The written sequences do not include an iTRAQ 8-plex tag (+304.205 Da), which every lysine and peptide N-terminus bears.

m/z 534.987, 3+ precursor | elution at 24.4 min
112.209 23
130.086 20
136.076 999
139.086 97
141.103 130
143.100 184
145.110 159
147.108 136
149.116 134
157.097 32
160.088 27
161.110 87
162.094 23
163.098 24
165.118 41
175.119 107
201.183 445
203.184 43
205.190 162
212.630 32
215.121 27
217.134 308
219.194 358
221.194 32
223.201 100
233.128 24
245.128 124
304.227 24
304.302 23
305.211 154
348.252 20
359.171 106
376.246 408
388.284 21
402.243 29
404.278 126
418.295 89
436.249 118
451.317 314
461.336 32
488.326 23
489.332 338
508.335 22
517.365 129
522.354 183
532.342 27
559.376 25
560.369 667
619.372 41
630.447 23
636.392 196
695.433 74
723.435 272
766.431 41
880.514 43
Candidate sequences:
1) AIAYPFNAK - confident, 99%
Mods: only the fixed ones
Elemental formula: C62[13C]14H119N17[15N]2O18
Calculated monoisotopic mass: 1601.9391 Da
Intensity explained: 58%
Cleavages seen: 7 of 8
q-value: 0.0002
Neutral mass: 1601.939 Da
Ion assignments:
| m/z | ion |
|---|---|
| 136.076 | imm Y |
| 560.369 | b3 |
| 376.246 | b1 |
| 489.332 | b2 |
| 451.317 | y1 |
| 217.134 | int. PF-CO |
| 723.435 | b4 |
| 636.392 | y3 |
| 522.354 | y2 |
| 305.211 | whole tag |
| 245.128 | int. PF |
| 359.171 | int. PFN |
| 695.433 | a4 |
| 880.514 | y5 |
| 619.372 | y3-NH3 |
| 766.431 | y4-NH3 |
| 461.336 | a2 |
| 348.252 | a1 |

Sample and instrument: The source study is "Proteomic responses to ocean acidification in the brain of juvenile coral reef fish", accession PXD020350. The analysed material came from Acanthochromis polyacanthus. The study examines how elevated CO2 (short-term, long-term developmental and inter-generational exposure) affects the brain proteome of 5-week-old juvenile spiny damselfish whose parents were either behaviourally sensitive or tolerant to elevated CO2. Pools of three brains per treatment and parental phenotype were labelled with iTRAQ 8-plex, giving two experiments (two family lines) each mixing four CO2 treatments for two parental phenotypes. The digesting enzyme was trypsin. Note that the instrument was Q Exactive HF.